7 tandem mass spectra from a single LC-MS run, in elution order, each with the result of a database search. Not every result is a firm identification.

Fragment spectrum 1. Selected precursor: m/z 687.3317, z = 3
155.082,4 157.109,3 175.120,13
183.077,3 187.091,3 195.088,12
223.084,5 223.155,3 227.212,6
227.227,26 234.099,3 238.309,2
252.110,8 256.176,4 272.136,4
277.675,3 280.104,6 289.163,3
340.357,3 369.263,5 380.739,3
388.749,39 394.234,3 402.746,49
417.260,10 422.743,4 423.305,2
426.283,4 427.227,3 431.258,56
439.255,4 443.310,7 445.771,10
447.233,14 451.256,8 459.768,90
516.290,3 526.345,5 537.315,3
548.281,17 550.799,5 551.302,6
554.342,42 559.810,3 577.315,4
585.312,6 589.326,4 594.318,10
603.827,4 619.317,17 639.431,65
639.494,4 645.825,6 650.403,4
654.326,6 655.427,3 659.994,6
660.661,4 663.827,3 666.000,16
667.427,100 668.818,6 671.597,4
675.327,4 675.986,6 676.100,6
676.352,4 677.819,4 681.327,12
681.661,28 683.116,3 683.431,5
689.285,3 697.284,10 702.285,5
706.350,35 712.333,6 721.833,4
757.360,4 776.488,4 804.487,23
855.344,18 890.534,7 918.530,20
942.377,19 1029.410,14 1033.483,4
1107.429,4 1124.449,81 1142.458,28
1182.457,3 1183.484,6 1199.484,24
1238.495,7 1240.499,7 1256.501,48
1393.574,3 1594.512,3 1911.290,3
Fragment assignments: 175.12 [y1 +R] | 289.16 [y2 +N] | 447.23 [y4 +GT] | 548.28 [y5 +T] | 619.32 [y6 +A] | 706.35 [y7 +S] | 855.34 [y8 +C[+45.9877]] | 942.38 [y9 +S] | 1029.41 [y10 +S] | 1142.46 [y11 +P[+15.9949]] | 1199.48 [y12 +G] | 1256.50 [y13 +G] | 1393.57 [y14 +H] | 697.28 [y14^2+] | 256.18 [b2 +RV] | 369.26 [b3 +L] | 426.28 [b4 +G] | 554.34 [b5 +Q] | 277.68 [b5^2+] | 667.43 [b6 +L] | 804.49 [b7 +H] | 402.75 [b7^2+] | 431.26 [b8^2+ +G] | 918.53 [b9 +G] | 459.77 [b9^2+] | 516.29 [b10^2+ +P[+15.9949]] | 559.81 [b11^2+ +S] | 677.82 [b13^2+ +SC[+45.9877]] | 157.11 [y1-H2O] | 272.14 [y2-NH3] | 1124.45 [y11-H2O] | 1182.46 [y12-NH3] | 1238.50 [y13-H2O] | 537.32 [b5-NH3] | 650.40 [b6-NH3] | 394.23 [b7-NH3^2+] | 422.74 [b8-NH3^2+] | 451.26 [b9-NH3^2+] | 550.80 [b11-H2O^2+] | 594.32 [b12-H2O^2+] | 668.82 [b13-H2O^2+] | 712.33 [b14-H2O^2+] | 526.35 [a5] | 639.43 [a6] | 776.49 [a7] | 890.53 [a9] | 681.33 [parent-H2O^3+] | 681.66 [parent-NH3^3+] | 195.09 [HG internal] | 252.11 [HGG internal] | 551.30 [b11-H2O^2+ isotope]
Match: RVLGQLHGGP[+15.9949]SSC[+45.9877]SATGTNR
Confidence: tentative

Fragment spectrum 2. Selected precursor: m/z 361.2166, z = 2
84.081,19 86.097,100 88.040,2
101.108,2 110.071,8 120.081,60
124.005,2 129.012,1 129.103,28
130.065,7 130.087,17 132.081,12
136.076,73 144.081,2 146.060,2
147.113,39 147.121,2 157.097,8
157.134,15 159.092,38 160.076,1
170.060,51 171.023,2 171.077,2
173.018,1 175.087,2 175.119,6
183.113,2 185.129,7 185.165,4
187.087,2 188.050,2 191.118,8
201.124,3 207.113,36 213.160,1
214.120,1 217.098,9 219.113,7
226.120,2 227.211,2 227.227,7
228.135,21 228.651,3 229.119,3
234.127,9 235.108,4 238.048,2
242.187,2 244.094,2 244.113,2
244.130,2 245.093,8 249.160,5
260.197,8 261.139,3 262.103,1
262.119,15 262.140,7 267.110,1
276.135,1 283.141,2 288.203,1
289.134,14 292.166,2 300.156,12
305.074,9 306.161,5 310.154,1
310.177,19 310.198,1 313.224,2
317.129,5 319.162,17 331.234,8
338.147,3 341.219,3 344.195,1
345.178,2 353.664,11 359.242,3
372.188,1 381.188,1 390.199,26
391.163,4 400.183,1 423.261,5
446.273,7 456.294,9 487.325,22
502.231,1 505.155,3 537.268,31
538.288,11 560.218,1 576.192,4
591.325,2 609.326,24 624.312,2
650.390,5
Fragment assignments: 147.11 [y1 +K] | 260.20 [y2 +L] | 331.23 [y3 +A] | 487.33 [y5 +GV] | 650.39 [y6 +Y] | 235.11 [b2 +AY] | 129.10 [y1-H2O] | 130.09 [y1-NH3] | 242.19 [y2-H2O] | 313.22 [y3-H2O] | 217.10 [b2-H2O] | 207.11 [a2] | 228.14 [GVA internal] | 341.22 [GVAL internal] | 84.08 [immonium K-NH3] | 86.10 [immonium L/I] | 101.11 [immonium K] | 136.08 [immonium Y]
Match: AYGVALK
Confidence: tentative

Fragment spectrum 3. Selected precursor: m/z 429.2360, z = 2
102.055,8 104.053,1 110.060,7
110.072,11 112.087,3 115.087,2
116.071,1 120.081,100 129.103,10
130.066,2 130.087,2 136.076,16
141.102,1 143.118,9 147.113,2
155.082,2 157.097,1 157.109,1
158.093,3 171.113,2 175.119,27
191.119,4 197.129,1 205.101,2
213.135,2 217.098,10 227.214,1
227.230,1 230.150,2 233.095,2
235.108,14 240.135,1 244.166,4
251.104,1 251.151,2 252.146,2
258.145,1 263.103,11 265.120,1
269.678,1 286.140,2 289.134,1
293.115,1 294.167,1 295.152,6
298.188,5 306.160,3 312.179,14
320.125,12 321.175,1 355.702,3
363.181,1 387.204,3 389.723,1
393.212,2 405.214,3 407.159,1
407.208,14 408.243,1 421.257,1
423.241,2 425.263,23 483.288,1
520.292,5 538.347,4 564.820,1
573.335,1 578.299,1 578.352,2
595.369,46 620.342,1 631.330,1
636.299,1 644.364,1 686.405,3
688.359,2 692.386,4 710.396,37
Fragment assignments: 175.12 [y1 +R] | 312.18 [y2 +H] | 425.26 [y3 +I] | 538.35 [y4 +L] | 269.68 [y4^2+] | 595.37 [y5 +G] | 298.19 [y5^2+] | 710.40 [y6 +N[Deamidated]] | 355.70 [y6^2+] | 263.10 [b2 +FN[Deamidated]] | 320.13 [b3 +G] | 157.11 [y1-H2O] | 158.09 [y1-NH3] | 294.17 [y2-H2O] | 295.15 [y2-NH3] | 235.11 [a2] | 143.12 [GL-CO internal] | 171.11 [GL internal] | 251.15 [IH internal] | 286.14 [N[Deamidated]GL internal] | 421.26 [GLIH internal] | 110.07 [immonium H] | 112.09 [immonium R-NH3] | 120.08 [immonium F]
Match: FN[Deamidated]GLIHR
Confidence: firm
Matched intensity: 69%
Bonds covered: 6 of 6
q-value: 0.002

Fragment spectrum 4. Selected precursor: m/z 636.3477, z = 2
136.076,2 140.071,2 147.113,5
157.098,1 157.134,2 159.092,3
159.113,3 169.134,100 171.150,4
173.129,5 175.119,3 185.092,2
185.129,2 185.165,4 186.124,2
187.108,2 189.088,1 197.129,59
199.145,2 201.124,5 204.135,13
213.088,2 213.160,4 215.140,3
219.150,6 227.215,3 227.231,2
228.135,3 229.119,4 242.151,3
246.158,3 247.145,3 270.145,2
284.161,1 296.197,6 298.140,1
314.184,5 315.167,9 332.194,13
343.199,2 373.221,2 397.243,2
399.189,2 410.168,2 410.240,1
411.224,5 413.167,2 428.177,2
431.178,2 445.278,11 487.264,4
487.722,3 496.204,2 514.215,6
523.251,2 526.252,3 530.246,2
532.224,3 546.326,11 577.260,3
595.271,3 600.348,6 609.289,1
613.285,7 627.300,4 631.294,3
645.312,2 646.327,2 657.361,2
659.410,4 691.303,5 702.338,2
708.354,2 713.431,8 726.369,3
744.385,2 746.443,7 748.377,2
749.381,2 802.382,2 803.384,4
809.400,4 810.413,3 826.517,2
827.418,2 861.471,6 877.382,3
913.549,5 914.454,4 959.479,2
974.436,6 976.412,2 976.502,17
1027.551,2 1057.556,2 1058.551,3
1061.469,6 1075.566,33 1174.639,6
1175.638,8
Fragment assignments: 147.11 [y1 +K] | 204.14 [y2 +G] | 332.19 [y3 +Q] | 445.28 [y4 +L] | 546.33 [y5 +T] | 659.41 [y6 +L] | 746.44 [y7 +S] | 861.47 [y8 +D] | 976.50 [y9 +D] | 1075.57 [y10 +V] | 1174.64 [y11 +V] | 197.13 [b2 +PV] | 296.20 [b3 +V] | 411.22 [b4 +D] | 526.25 [b5 +D] | 613.29 [b6 +S] | 726.37 [b7 +L] | 827.42 [b8 +T] | 186.12 [y2-H2O] | 187.11 [y2-NH3] | 314.18 [y3-H2O] | 315.17 [y3-NH3] | 959.48 [y9-NH3] | 1057.56 [y10-H2O] | 595.27 [b6-H2O] | 708.35 [b7-H2O] | 809.40 [b8-H2O] | 169.13 [a2] | 171.15 [VV-CO internal] | 173.13 [SL-CO internal] | 199.15 [VV internal] | 201.12 [SL internal] | 215.14 [LT internal] | 242.15 [LQ internal] | 343.20 [TLQ internal] | 431.18 [DDSL internal] | 1175.64 [y11 isotope]
Match: PVVDDSLTLQGK
Confidence: firm
Matched intensity: 68%
Bonds covered: 11 of 11
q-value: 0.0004

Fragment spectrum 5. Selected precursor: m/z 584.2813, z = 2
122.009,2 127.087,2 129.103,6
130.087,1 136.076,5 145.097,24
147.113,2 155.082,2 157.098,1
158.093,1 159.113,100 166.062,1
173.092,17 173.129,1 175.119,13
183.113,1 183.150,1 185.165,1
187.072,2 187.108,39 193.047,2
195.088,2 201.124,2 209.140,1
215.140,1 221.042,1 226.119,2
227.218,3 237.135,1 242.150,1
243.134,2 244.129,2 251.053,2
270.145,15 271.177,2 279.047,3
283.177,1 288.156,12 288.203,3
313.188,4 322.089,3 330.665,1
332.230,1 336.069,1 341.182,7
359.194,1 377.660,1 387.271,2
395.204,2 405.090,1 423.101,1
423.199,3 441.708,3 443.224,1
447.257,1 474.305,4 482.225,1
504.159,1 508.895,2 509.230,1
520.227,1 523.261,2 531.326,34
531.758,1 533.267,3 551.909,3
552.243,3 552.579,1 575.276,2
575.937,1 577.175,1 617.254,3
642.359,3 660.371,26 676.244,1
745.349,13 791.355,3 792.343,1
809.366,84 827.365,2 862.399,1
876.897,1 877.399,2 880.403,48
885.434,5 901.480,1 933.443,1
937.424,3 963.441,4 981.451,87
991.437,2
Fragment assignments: 175.12 [y1 +R] | 288.20 [y2 +L] | 387.27 [y3 +V] | 474.31 [y4 +S] | 531.33 [y5 +G] | 660.37 [y6 +E] | 809.37 [y7 +C[+45.9877]] | 880.40 [y8 +A] | 981.45 [y9 +T] | 187.11 [b2 +SV] | 288.16 [b3 +T] | 359.19 [b4 +A] | 158.09 [y1-NH3] | 271.18 [y2-NH3] | 642.36 [y6-H2O] | 791.36 [y7-H2O] | 792.34 [y7-NH3] | 862.40 [y8-H2O] | 963.44 [y9-H2O] | 482.23 [y9-H2O^2+] | 531.76 [y10-H2O^2+] | 270.15 [b3-H2O] | 341.18 [b4-H2O] | 676.24 [b7-H2O] | 159.11 [a2] | 575.28 [parent-H2O^2+] | 145.10 [TA-CO internal] | 155.08 [TA-H2O internal] | 173.09 [TA internal] | 173.13 [VT-CO internal] | 183.11 [VT-H2O internal] | 187.07 [EG internal] | 193.05 [AC[+45.9877]-CO internal] | 201.12 [VT internal] | 221.04 [AC[+45.9877] internal] | 226.12 [GSV-H2O internal] | 244.13 [GSV internal] | 251.05 [C[+45.9877]E-CO internal] | 279.05 [C[+45.9877]E internal] | 322.09 [TAC[+45.9877] internal] | 336.07 [C[+45.9877]EG internal] | 423.10 [C[+45.9877]EGS internal]
Match: SVTAC[+45.9877]EGSVLR
Confidence: good

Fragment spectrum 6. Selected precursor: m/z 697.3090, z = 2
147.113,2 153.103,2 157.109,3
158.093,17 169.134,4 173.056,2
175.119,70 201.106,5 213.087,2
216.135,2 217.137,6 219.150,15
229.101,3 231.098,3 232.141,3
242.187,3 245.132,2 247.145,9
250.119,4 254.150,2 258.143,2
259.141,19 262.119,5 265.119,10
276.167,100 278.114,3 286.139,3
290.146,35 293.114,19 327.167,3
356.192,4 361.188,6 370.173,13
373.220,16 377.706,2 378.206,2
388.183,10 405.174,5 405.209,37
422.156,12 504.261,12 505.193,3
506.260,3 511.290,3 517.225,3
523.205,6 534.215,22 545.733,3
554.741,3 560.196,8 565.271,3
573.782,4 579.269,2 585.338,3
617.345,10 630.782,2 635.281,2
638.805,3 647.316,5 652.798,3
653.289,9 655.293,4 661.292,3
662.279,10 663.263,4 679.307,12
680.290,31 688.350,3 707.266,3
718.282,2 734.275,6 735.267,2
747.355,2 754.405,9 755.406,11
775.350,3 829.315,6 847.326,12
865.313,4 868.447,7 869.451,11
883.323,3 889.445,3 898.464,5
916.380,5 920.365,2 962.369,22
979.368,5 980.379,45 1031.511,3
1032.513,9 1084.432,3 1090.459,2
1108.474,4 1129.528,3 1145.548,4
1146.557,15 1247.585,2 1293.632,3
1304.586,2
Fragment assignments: 175.12 [y1 +R] | 290.15 [y2 +D] | 405.17 [y3 +D] | 534.22 [y4 +E] | 883.32 [y6 +MW[Dioxidation]] | 980.38 [y7 +P] | 1108.47 [y8 +K] | 554.74 [y8^2+] | 173.06 [b2 +DG] | 286.14 [b3 +I] | 511.29 [b5 +KP] | 157.11 [y1-H2O] | 158.09 [y1-NH3] | 734.28 [y5-H2O] | 865.31 [y6-H2O] | 962.37 [y7-H2O] | 1090.46 [y8-H2O] | 545.73 [y8-H2O^2+] | 247.15 [b5-H2O^2+] | 258.14 [a3]
Match: DGIKPMW[Dioxidation]EDDR
Confidence: good
Matched intensity: 31%
Bonds covered: 8 of 10
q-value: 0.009

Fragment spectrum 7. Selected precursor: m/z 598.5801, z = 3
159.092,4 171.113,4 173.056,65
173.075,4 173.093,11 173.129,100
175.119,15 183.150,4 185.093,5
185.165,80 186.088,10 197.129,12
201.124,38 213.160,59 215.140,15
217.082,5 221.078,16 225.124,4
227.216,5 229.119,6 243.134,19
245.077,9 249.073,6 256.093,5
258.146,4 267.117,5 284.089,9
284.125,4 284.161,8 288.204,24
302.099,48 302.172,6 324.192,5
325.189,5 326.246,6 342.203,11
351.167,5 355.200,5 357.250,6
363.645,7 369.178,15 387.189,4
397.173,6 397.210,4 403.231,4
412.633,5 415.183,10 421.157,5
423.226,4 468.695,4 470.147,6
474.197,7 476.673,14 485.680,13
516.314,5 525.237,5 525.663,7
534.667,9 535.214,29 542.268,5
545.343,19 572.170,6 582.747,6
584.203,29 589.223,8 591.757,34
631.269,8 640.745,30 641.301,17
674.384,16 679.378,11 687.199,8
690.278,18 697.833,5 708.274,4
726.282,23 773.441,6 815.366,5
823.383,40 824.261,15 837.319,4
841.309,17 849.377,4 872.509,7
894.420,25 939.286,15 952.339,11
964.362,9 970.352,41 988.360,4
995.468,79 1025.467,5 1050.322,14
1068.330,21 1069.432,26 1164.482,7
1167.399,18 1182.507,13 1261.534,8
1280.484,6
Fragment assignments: 572.17 [y4] | 687.20 [y5 +D] | 824.26 [y6 +H] | 412.63 [y6^2+] | 939.29 [y7 +D] | 470.15 [y7^2+] | 1068.33 [y8 +E] | 534.67 [y8^2+] | 1167.40 [y9 +V] | 584.20 [y9^2+] | 1280.48 [y10 +L] | 640.75 [y10^2+] | 690.28 [y11^2+ +V] | 173.06 [b2 +GD] | 302.10 [b3 +E] | 415.18 [b4 +L] | 474.20 [y4-H3PO4] | 589.22 [y5-H3PO4] | 726.28 [y6-H3PO4] | 363.65 [y6-H3PO4^2+] | 841.31 [y7-H3PO4] | 421.16 [y7-H3PO4^2+] | 970.35 [y8-H3PO4] | 1050.32 [y8-H2O] | 485.68 [y8-H3PO4^2+] | 525.66 [y8-H2O^2+] | 535.21 [y9-H3PO4^2+] | 1182.51 [y10-H3PO4] | 591.76 [y10-H3PO4^2+] | 697.83 [y12-H3PO4^2+] | 284.09 [b3-H2O] | 397.17 [b4-H2O] | 387.19 [a4] | 185.17 [LV-CO internal] | 201.12 [VE-CO internal] | 213.16 [LV internal] | 215.14 [EL-CO internal] | 217.08 [DE-CO internal] | 225.12 [EL-H2O internal] | 229.12 [VE internal] | 243.13 [EL internal] | 245.08 [DE internal] | 324.19 [ELV-H2O internal] | 326.25 [LVL internal] | 342.20 [ELV internal]
Match: GDELVLVEDHDRDS[Phospho]D
Confidence: good
Matched intensity: 55%
Bonds covered: 10 of 14
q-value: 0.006

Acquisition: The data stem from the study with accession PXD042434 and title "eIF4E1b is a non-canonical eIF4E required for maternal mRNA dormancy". Source organism: Danio rerio. The study asks how the germline-specific cap-binding protein eIF4E1b stores and represses maternal mRNAs in zebrafish. Interaction partners were identified by anti-GFP immunoprecipitation with mass spectrometry from oocytes and embryos expressing GFP-tagged eIF4E1b or eIF4E1c, with wild-type lysates as bead controls. TMT proteomics of embryo stages and proteomics of mutant gonads were also performed. Cleaved with trypsin. The fragments were produced by HCD.